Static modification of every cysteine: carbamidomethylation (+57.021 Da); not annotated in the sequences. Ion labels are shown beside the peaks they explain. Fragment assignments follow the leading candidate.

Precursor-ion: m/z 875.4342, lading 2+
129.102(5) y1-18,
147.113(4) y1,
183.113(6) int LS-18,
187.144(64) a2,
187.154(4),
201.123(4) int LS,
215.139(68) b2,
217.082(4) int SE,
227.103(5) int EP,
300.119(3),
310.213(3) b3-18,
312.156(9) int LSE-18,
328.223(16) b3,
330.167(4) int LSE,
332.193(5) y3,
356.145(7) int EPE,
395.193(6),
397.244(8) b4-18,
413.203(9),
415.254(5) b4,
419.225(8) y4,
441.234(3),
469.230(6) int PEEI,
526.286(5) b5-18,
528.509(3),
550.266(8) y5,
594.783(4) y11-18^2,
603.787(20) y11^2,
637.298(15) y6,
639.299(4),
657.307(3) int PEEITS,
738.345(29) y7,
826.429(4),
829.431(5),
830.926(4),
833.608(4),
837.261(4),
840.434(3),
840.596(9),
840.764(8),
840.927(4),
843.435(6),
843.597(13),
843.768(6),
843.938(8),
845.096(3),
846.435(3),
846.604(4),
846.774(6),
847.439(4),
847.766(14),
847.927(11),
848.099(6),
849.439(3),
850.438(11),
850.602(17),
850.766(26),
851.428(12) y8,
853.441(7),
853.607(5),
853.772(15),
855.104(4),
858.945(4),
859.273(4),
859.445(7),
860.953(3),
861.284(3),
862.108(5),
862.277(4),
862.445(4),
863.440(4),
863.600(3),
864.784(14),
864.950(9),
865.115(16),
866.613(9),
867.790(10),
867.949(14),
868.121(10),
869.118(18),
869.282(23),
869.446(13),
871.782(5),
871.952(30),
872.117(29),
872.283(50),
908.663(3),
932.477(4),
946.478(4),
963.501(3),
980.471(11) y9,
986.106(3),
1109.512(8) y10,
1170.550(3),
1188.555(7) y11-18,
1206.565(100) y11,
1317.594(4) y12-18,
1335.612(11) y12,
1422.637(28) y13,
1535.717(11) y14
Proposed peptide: TILSEPEEITSMSGQK
Assignment confidence: 0.99
Alternative assignments: none
Theoretical neutral mass: 1748.8502 Da
Mass error: +2.1 ppm
Matched intensity: 48%
Cleavages seen: 13 of 15
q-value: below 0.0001
Species: Trichoplusia ni
Measured neutral mass: 1748.854 Da
Residues whose order the peaks leave open: T1-I2, G14-Q15

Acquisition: The specimen is from Trichoplusia ni. Human UBR4/KCMF1/CALM1 E4 ubiquitin ligase complexes (wild type and deletions of the KCMF1 ZZ-DZB domain, the UBR4 BS2 domain or the UBR4 UBL domain) were purified from insect cells. LC-MS identified insect proteins that copurify with the complexes, looking for proteins lost on domain deletion. Digests with three proteases were used to map the native N-termini of the copurified proteins. Each run is a combined search result covering several complex variants. Conditions of this sample: strain: High Five cells; material: purified recombinant human UBR4/KCMF1/CALM1 complex with copurified insect proteins; extract: HisTrap affinity and size-exclusion purification. Digestion: trypsin. Acquisition: HCD on Orbitrap Exploris 480.